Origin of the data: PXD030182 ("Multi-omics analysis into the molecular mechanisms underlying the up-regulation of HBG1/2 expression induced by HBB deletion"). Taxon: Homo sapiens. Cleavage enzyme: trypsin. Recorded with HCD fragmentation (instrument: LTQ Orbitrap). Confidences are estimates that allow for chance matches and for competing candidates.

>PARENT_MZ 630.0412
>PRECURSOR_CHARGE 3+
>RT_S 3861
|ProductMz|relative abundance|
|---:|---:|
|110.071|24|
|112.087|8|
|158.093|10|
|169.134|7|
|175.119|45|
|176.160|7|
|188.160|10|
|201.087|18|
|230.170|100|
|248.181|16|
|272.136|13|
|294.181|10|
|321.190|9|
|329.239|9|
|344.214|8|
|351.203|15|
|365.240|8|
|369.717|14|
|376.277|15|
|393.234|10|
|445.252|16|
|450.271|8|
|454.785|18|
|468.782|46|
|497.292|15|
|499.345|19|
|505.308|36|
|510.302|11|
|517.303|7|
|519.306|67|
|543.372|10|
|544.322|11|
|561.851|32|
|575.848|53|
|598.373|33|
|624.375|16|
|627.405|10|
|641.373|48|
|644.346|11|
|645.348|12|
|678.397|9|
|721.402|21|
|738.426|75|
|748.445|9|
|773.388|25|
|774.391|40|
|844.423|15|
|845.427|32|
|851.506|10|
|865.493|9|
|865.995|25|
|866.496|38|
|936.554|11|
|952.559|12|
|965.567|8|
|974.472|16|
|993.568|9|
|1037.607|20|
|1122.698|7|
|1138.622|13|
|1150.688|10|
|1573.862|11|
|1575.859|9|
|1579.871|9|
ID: (tmt)-YK(tmt)GETLPPVGVNR - 99%
Mass error: +1.8 ppm
Intensity explained: 55%
Bond coverage: 9 of 12
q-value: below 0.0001
Observed mass: 1887.102 Da
Residues whose order the peaks leave open: G3-E4, G10-N12
Peak assignments:
112.087 → immonium R-NH3
158.093 → y1-NH3
175.119 → y1
230.170 → tag ion
272.136 → y2-NH3
294.181 → int PPV
321.190 → y6 2+
351.203 → int PPVG
365.240 → a1
369.717 → y7 2+
393.234 → b1
445.252 → y4
450.271 → int PPVGV
468.782 → b4 2+
510.302 → b5-H2O 2+
519.306 → b5 2+
544.322 → y5
575.848 → b6 2+
624.375 → b7 2+
641.373 → y6
721.402 → y7-NH3
738.426 → y7
748.445 → y12 2+
851.506 → y8
936.554 → b4
952.559 → y9
1037.607 → b5
1122.698 → a6
1138.622 → y11
1150.688 → b6